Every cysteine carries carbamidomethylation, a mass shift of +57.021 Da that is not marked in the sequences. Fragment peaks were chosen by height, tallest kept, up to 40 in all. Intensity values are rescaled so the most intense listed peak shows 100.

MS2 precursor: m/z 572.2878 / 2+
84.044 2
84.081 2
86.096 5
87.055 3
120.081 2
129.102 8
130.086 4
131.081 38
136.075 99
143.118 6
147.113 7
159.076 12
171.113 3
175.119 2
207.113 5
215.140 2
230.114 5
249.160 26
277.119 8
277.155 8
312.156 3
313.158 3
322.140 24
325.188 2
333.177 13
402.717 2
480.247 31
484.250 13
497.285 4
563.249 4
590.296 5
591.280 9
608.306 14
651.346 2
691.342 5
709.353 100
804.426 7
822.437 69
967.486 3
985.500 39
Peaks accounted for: 147.113 y1; 333.177 y3; 480.247 y4; 608.306 y5; 709.353 y6; 822.437 y7; 985.500 y8; 159.076 b2; 322.140 b3; 129.102 y1-H2O; 130.086 y1-NH3; 590.296 y5-H2O; 591.280 y5-NH3; 691.342 y6-H2O; 804.426 y7-H2O; 402.717 y7-H2O^2+; 967.486 y8-H2O; 484.250 y8-H2O^2+; 131.081 a2; 215.140 internal LT; 230.114 internal TQ; 249.160 internal YL-CO; 277.155 internal YL; 84.044 imm(E-H2O); 84.081 imm(K-NH3); 86.096 imm(L/I); 120.081 imm(F); 136.075 imm(Y)
Ranking:
1. SAYLTQFGEK (firm, 99%)
Calculated monoisotopic mass: 1142.5608 Da; Error: +0.2 ppm; Intensity explained: 93%; Backbone bonds with an ion: 7 of 9; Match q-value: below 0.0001; Protein: Uncharacterized protein (KIW84_034254, A0A9D5AZ53); Location: 75-84; Taxon: Pisum sativum; Observed mass: 1142.561 Da; Order not shown by the fragments: S1-A2, G8-E9

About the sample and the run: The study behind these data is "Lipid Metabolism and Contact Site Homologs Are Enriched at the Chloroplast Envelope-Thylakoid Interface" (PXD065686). Sample source (organism): Lathyrus oleraceus. Sample conditions: material: chloroplast membrane fraction; extract: sucrose gradient membrane fraction, in-gel tryptic digest. For digestion, trypsin was used. The measurements were made on Orbitrap Eclipse.